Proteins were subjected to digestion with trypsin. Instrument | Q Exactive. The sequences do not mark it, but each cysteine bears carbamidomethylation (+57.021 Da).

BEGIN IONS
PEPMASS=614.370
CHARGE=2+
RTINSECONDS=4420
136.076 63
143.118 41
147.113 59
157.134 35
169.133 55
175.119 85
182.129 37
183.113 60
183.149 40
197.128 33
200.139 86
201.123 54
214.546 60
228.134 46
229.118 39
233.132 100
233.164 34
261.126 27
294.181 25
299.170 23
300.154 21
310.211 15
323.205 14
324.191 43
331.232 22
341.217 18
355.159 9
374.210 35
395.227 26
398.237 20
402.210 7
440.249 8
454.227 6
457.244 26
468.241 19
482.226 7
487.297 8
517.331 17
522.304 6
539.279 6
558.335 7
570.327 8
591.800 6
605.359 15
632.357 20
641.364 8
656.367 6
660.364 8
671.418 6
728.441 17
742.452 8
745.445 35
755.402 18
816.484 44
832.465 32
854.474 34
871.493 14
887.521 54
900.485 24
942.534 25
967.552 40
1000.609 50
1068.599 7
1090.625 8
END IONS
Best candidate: QVLAAIDSVLAK
Assignment confidence: 99%
Alternatives: none found
Modifications: none; Chemical formula: C55H98N14O17; Calculated monoisotopic mass: 1226.7234 Da; Share of listed intensity explained: 34%; Bond coverage: 8 of 11; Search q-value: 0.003; Order not fixed by the main ion series: Q1-V2, S8-V9, L10-A11
Peaks accounted for:
- y1, 147.113
- a2, 200.139
- y2-17, 201.123
- b2, 228.134
- internal AID, 300.154
- b3-18, 323.205
- b3-17, 324.191
- y3, 331.232
- b3, 341.217
- b4-17, 395.227
- y5, 517.331
- parent-18^2+, 605.359
- y6, 632.357
- y7, 745.445
- y8, 816.484
- y9, 887.521
- y10, 1000.609